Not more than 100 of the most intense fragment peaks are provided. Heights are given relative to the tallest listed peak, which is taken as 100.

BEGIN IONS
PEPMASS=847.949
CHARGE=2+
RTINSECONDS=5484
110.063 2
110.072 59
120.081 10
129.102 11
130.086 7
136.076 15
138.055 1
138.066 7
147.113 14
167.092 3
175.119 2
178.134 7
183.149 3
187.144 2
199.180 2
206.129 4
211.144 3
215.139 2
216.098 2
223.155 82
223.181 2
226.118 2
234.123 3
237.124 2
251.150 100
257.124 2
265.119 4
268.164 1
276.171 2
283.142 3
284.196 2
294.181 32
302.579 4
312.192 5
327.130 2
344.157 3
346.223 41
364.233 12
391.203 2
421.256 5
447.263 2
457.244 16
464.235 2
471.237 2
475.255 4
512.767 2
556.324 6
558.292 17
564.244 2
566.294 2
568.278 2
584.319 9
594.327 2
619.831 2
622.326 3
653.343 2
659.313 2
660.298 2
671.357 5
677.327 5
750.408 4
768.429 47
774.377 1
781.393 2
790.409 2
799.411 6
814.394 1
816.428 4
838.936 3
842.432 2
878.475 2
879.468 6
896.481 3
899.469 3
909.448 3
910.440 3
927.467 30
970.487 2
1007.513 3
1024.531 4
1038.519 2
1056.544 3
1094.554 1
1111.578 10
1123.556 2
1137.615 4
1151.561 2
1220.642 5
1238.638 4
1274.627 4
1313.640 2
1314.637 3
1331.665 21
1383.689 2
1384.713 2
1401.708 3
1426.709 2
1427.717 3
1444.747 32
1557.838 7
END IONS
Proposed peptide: HLLGYSQQPLTYFK
Est. probability: 0.99
Modifications: none; Neutral mass: 1693.883 Da; Residues the ladder does not order: none
Peaks accounted for: imm H = 110.072, imm F = 120.081, y1-H2O+ = 129.102, y1-NH3+ = 130.086, imm Y = 136.076, y1+ = 147.113, internal PL-CO = 183.149, internal LT-CO = 187.144, internal PL = 211.144, internal LT = 215.139, internal SQ = 216.098, a2+ = 223.155, internal QP = 226.118, internal TY-CO = 237.124, b2+ = 251.150, internal QQ = 257.124, internal TY = 265.119, y2-H2O+ = 276.171, internal LLG = 284.196, y2+ = 294.181, internal PLT = 312.192, internal SQQ = 344.157, b3-H2O+ = 346.223, b3+ = 364.233, b7-H2O++ = 391.203, b4+ = 421.256, internal LLGY = 447.263, y3+ = 457.244, b8++ = 464.235, internal PLTY = 475.255, b9++ = 512.767, a5+ = 556.324, y4+ = 558.292, b5+ = 584.319, b11++ = 619.831, internal PLTYF = 622.326, b6-H2O+ = 653.343, b6+ = 671.357, y6+ = 768.429, b7-H2O+ = 781.393, b7+ = 799.411, precursor-H2O++ = 838.936, y7-H2O+ = 878.475, y7-NH3+ = 879.468, y7+ = 896.481, a8+ = 899.469, b8-NH3+ = 910.440, b8+ = 927.467, y9-NH3+ = 1094.554, y9+ = 1111.578, b10+ = 1137.615, b11-H2O+ = 1220.642, y11-NH3+ = 1314.637, y11+ = 1331.665, b12+ = 1401.708, y12-NH3+ = 1427.717, y12+ = 1444.747, y13+ = 1557.838

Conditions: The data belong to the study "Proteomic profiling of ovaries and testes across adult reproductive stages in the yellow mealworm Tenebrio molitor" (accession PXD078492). Organism: Tenebrio molitor. Recorded for this sample: material: ovary; time: 1 days post-eclosion. Enzyme: trypsin. MS2 spectra: HCD, acquired on Q Exactive HF.